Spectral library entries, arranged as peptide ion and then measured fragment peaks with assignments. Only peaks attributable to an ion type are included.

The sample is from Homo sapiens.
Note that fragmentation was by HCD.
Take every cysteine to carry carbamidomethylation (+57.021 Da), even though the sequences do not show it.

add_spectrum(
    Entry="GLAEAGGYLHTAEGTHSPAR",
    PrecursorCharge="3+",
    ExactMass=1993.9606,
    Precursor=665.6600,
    Mz=np.array([110.072, 136.076, 143.118, 171.113, 173.093, 175.119, 201.087, 242.150, 251.150, 272.126, 343.208, 371.190, 430.239, 567.305, 582.283, 725.371, 768.876, 777.375, 812.895, 813.395, 854.409, 877.418, 912.941, 913.439, 925.448, 1026.508, 1163.558]),
    abundance=np.array([0.19, 0.46, 1.00, 0.80, 0.18, 0.11, 0.47, 0.39, 0.07, 0.11, 0.11, 0.16, 0.32, 0.10, 0.16, 0.33, 0.34, 0.86, 0.68, 0.87, 0.11, 0.42, 0.45, 0.58, 0.48, 0.65, 0.42]),
    assignment=["Imm-H", "Imm-Y", "a2", "b2", "TA internal", "y1", "AE internal", "b3", "LH internal", "AEA internal", "y3", "b4", "y4", "y5", "y11^2", "y7", "y15-NH3^2", "y15^2", "y16^2", "y16^2+i", "y8", "y17^2", "y18^2", "y18^2+i", "y9", "y10", "y11"]
)
Assignment confidence: 99%

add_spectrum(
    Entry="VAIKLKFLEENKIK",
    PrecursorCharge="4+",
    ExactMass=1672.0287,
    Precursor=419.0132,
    Mz=np.array([120.081, 129.102, 130.086, 143.118, 147.113, 171.112, 242.186, 251.669, 260.197, 307.187, 389.252, 426.306, 502.332, 525.327, 574.835, 613.357, 622.375, 631.376, 686.416, 695.428, 760.422, 873.503, 1002.559, 1020.566]),
    abundance=np.array([0.16, 1.00, 0.16, 0.23, 0.14, 0.09, 0.19, 0.03, 0.05, 0.04, 0.05, 0.03, 0.14, 0.04, 0.05, 0.04, 0.05, 0.17, 0.03, 0.20, 0.14, 0.04, 0.04, 0.14]),
    assignment=["Imm-F", "y1-H2O", "y1-NH3", "a2", "y1", "b2", "y2-H2O", "y4^2", "y2", "y5-H2O^2", "LKF internal", "AIKL internal", "y4", "y13^3", "y9^2", "y5-H2O", "y10-H2O^2", "y5", "y11-H2O^2", "y11^2", "y6", "y7", "y8-H2O", "y8"]
)
Assignment confidence: 99%

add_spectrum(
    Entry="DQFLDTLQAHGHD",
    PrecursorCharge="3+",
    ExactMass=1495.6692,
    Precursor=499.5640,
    Mz=np.array([187.144, 195.087, 197.128, 199.071, 201.123, 215.139, 216.098, 217.082, 226.082, 227.066, 229.117, 233.164, 242.149, 244.092, 261.159, 271.102, 312.156, 324.129, 328.125, 330.165, 376.187, 389.184, 391.159, 430.703, 431.199, 439.708, 465.182, 477.232, 488.216, 497.221, 536.220, 544.763, 553.764, 627.290, 646.271, 647.253, 664.271, 682.815, 777.360, 860.403, 878.407, 975.426, 976.417, 993.432, 1106.512]),
    abundance=np.array([0.14, 0.09, 0.11, 0.05, 0.17, 0.12, 0.05, 0.11, 0.16, 0.36, 0.20, 0.67, 0.11, 1.00, 0.16, 0.15, 0.17, 0.05, 0.38, 0.16, 0.14, 0.10, 0.15, 0.13, 0.08, 0.26, 0.37, 0.08, 0.13, 0.38, 0.52, 0.09, 0.37, 0.26, 0.15, 0.35, 0.37, 0.08, 0.30, 0.09, 0.28, 0.12, 0.10, 0.64, 0.04]),
    assignment=["TL-CO internal", "HG internal", "TL-H2O internal", "DT-H2O internal", "LD-CO internal", "TL internal", "a2", "DT internal", "b2-H2O", "b2-NH3", "LD internal", "FL-CO internal", "LQ internal", "b2", "FL internal", "y2", "LDT-H2O internal", "y6-NH3^2", "y3", "LDT internal", "FLD internal", "y7^2", "b3", "y8-H2O^2", "y8-NH3^2", "y8^2", "y4", "FLDT internal", "y9-H2O^2", "y9^2", "y5", "y10-H2O^2", "y10^2", "y11^2", "y6-H2O", "y6-NH3", "y6", "y12-NH3^2", "y7", "y8-H2O", "y8", "y9-H2O", "y9-NH3", "y9", "y10"]
)
Assignment confidence: 99%

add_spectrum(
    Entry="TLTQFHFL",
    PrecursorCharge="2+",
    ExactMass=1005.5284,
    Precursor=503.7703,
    Mz=np.array([110.071, 120.081, 187.144, 215.139, 230.113, 257.139, 279.169, 285.134, 377.180, 387.700, 416.228, 432.202, 514.239, 563.298, 674.328, 691.358, 710.369, 792.403]),
    abundance=np.array([0.13, 0.15, 1.00, 0.16, 0.03, 0.10, 0.03, 0.26, 0.03, 0.02, 0.15, 0.06, 0.15, 0.09, 0.02, 0.03, 0.02, 0.26]),
    assignment=["Imm-H", "Imm-F", "a2", "b2", "TQ internal", "FH-CO internal", "y2", "FH internal", "TQF internal", "y6-H2O^2", "y3", "FHF internal", "TQFH internal", "y4", "y5-NH3", "y5", "b6-H2O", "y6"]
)
Assignment confidence: 99%

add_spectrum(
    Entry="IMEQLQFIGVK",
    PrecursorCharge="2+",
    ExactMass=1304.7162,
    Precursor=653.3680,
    Mz=np.array([120.082, 129.103, 130.087, 147.113, 217.138, 245.133, 246.183, 303.204, 318.182, 374.177, 389.149, 389.218, 416.288, 502.235, 563.357, 597.311, 674.391, 691.415, 804.504, 915.532, 932.567, 1043.588, 1061.602, 1192.650]),
    abundance=np.array([0.27, 0.20, 0.22, 0.34, 1.00, 0.26, 0.04, 0.48, 0.04, 0.04, 0.20, 0.10, 0.27, 0.05, 0.41, 0.03, 0.24, 0.36, 0.36, 0.16, 0.18, 0.17, 0.49, 0.13]),
    assignment=["Imm-F", "y1-H2O", "y1-NH3", "y1", "a2", "b2", "y2", "y3", "FIG internal", "b3", "MEQ internal", "LQF internal", "y4", "b4", "y5", "b5-H2O", "y6-NH3", "y6", "y7", "y8-NH3", "y8", "y9-H2O", "y9", "y10"]
)
Assignment confidence: 99%

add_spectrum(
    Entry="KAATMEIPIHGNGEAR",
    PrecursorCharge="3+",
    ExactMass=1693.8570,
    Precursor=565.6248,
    Mz=np.array([110.071, 115.087, 143.081, 158.093, 175.119, 182.128, 183.113, 183.149, 195.087, 200.139, 205.100, 211.144, 215.085, 226.118, 229.129, 233.095, 244.129, 246.156, 251.150, 253.165, 254.149, 261.090, 271.176, 348.203, 354.213, 361.670, 370.674, 374.173, 375.169, 427.218, 433.173, 466.739, 475.220, 475.743, 503.266, 519.265, 528.246, 532.284, 546.262, 559.953, 586.261, 587.805, 603.283, 614.298, 615.277, 632.303, 662.322, 712.853, 717.396, 727.379, 740.341, 745.390, 748.375, 783.888, 842.443, 853.427, 933.452, 950.478, 955.525, 1063.557, 1192.610]),
    abundance=np.array([0.32, 0.04, 0.04, 0.03, 0.10, 0.04, 0.06, 0.09, 0.04, 0.04, 0.07, 0.06, 0.03, 0.04, 0.04, 0.12, 0.07, 0.49, 0.02, 0.04, 0.03, 0.14, 0.04, 0.06, 0.04, 0.03, 0.51, 0.05, 0.02, 0.02, 0.10, 0.03, 0.03, 0.33, 0.03, 0.02, 0.04, 0.11, 0.13, 0.04, 0.05, 0.02, 0.72, 0.03, 0.05, 0.14, 0.02, 0.02, 0.04, 0.05, 0.52, 0.23, 0.05, 0.04, 0.02, 0.10, 0.06, 1.00, 0.10, 0.08, 0.05]),
    assignment=["Imm-H", "AA-CO internal", "AA internal", "y1-NH3", "y1", "b2-H2O", "b2-NH3", "IP-CO internal", "HG internal", "b2", "TM-CO internal", "IP internal", "TM-H2O internal", "AAT-H2O internal", "y2-NH3", "TM internal", "AAT internal", "y2", "IH internal", "b3-H2O", "b3-NH3", "ME internal", "b3", "PIH internal", "b4-H2O", "y7-H2O^2", "y7^2", "MEI internal", "AATM internal", "y8^2", "ATME internal", "y9-H2O^2", "TMEI internal", "y9^2", "b5", "PIHGN internal", "y5-H2O", "y10^2", "y5", "precursor-NH3^3", "y6-NH3", "y11-H2O^2", "y6", "b6-H2O", "b6-NH3", "b6", "y12^2", "y13^2", "a7", "b7-H2O", "y7", "b7", "y14^2", "y15^2", "b8", "y8", "y9-NH3", "y9", "b9", "y10", "y11"]
)
Assignment confidence: 99%